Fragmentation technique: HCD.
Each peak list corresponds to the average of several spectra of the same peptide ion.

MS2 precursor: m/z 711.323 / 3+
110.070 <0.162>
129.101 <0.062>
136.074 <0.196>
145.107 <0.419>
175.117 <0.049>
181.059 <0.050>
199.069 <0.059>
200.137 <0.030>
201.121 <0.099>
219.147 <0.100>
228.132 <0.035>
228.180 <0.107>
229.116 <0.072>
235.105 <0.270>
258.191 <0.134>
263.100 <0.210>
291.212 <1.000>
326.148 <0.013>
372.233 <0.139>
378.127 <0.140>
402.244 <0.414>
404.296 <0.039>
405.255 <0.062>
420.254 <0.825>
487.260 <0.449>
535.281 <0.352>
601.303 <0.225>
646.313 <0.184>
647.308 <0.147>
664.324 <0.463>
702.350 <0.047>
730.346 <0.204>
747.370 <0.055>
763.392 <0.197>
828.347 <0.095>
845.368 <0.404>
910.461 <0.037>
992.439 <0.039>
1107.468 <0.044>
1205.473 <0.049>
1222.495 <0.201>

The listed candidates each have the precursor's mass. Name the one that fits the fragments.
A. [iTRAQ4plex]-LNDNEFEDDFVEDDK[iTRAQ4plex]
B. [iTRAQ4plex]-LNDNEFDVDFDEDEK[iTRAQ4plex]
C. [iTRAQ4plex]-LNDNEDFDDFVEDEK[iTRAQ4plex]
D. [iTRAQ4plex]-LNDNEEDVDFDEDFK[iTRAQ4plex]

C ([iTRAQ4plex]-LNDNEDFDDFVEDEK[iTRAQ4plex]). Matched b and y ions by option: 6 for A, 10 for B, 15 for C and 6 for D.

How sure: almost certain, 99%
Ion assignments: 145.11 (whole tag) | 201.12 (internal-VE-CO) | 229.12 (internal-VE) | 235.11 (internal-DF-CO) | 258.19 (b1) | 263.10 (internal-DF) | 291.21 (y1) | 372.23 (b2) | 378.13 (internal-DFD) | 402.24 (y2-H2O) | 420.25 (y2) | 487.26 (b3) | 535.28 (y3) | 601.30 (b4) | 646.31 (y4-H2O) | 647.31 (y4-H2O 13C) | 664.32 (y4) | 702.35 (a5) | 730.35 (b5) | 763.39 (y5) | 828.35 (b6-NH3) | 845.37 (b6) | 910.46 (y6) | 992.44 (b7) | 1107.47 (b8) | 1205.47 (b9-NH3) | 1222.50 (b9)